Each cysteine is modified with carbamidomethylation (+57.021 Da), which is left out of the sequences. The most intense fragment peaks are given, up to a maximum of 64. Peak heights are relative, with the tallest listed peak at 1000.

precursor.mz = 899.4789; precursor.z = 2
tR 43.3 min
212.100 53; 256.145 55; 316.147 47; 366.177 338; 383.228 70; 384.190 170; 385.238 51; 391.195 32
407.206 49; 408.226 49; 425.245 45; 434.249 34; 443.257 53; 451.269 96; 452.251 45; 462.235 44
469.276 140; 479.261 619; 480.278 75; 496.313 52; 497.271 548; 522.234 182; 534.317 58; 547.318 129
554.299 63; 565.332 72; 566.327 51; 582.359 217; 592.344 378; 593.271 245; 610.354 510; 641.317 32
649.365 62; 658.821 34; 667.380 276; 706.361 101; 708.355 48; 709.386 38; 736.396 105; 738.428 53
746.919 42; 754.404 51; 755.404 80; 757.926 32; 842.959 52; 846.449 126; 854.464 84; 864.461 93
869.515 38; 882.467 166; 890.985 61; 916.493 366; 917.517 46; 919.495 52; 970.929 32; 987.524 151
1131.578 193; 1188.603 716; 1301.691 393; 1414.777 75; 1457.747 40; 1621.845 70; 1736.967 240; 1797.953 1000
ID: GGPATLIGSGAPLLADTMR [secure, 99%]
Theoretical neutral mass: 1796.9455 Da
Error: -1.2 ppm
Cleavages seen: 12 of 18
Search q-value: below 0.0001
Taxon: Caulobacter vibrioides
Measured neutral mass: 1796.943 Da
Interpreted peaks: {"212.10": "b3", "366.18": "b5-H2O", "383.23": "int. PATL", "384.19": "b5", "407.21": "y3", "469.28": "a6", "479.26": "b6-H2O", "496.31": "int. PATLI", "497.27": "b6", "522.23": "y4", "582.36": "a7", "592.34": "b7-H2O", "593.27": "y5", "610.35": "b7", "649.37": "b8-H2O", "667.38": "b8", "706.36": "y6", "736.40": "b9-H2O", "754.40": "b9", "864.46": "b11-H2O", "882.47": "b11", "916.49": "y8", "987.52": "y9", "1131.58": "y11", "1188.60": "y12", "1301.69": "y13", "1414.78": "y14", "1797.95": "parent"}

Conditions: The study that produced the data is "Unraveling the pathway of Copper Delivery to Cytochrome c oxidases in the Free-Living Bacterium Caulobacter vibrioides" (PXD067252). The analysed material came from Caulobacter vibrioides NA1000. Recorded for this sample: strain: NA1000; material: whole cells. The sample was digested using trypsin. Spectra from timsTOF Pro.